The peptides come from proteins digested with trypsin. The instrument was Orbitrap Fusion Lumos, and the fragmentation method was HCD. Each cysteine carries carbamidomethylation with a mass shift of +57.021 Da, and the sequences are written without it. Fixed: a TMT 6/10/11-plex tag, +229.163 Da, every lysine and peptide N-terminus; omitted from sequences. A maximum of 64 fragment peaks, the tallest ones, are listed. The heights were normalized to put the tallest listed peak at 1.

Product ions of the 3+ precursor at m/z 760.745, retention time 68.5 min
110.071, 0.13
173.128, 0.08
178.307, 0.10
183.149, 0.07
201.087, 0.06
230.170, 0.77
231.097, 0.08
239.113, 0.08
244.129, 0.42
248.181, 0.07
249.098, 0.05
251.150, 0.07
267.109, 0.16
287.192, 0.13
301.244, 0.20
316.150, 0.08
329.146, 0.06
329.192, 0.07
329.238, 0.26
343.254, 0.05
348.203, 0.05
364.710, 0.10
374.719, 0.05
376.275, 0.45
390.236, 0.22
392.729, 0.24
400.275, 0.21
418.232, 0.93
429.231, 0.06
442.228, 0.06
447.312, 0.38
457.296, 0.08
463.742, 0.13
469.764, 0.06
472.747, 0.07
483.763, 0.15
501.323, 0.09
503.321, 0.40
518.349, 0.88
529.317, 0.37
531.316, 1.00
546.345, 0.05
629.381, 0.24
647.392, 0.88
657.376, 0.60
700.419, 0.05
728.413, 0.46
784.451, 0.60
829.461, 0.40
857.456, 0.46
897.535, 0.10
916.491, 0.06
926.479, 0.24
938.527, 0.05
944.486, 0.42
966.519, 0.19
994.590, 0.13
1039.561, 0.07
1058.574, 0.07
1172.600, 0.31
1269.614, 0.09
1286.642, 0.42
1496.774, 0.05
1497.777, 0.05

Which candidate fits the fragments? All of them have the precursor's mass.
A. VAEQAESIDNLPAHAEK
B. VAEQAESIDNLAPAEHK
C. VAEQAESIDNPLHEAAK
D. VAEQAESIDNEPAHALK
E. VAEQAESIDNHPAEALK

Answer: C
b and y ions matched to peaks: 14 for A, 11 for B, 18 for C, 11 for D and 11 for E.

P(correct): 99%
Assignments:
ion	m/z
imm(H)	110.071
internal-AE	201.087
cleaved tag	230.170
internal-HE-CO	239.113
internal-HE-H2O	249.098
internal-LH	251.150
internal-HE	267.109
a1	301.244
internal-SID	316.150
internal-AEQ	329.146
b1	329.238
internal-PLH	348.203
y1	376.275
y5 2+	392.729
b2	400.275
y2	447.312
a3	501.323
y3	518.349
b3	529.317
y4-H2O	629.381
y4	647.392
b4	657.376
a5	700.419
b5	728.413
y5	784.451
a6	829.461
b6	857.456
y6	897.535
a7	916.491
b7-H2O	926.479
b7	944.486
y7	994.590
b8-H2O	1039.561
b9	1172.600
b10-NH3	1269.614
b10	1286.642
b12	1496.774
b12 iso1	1497.777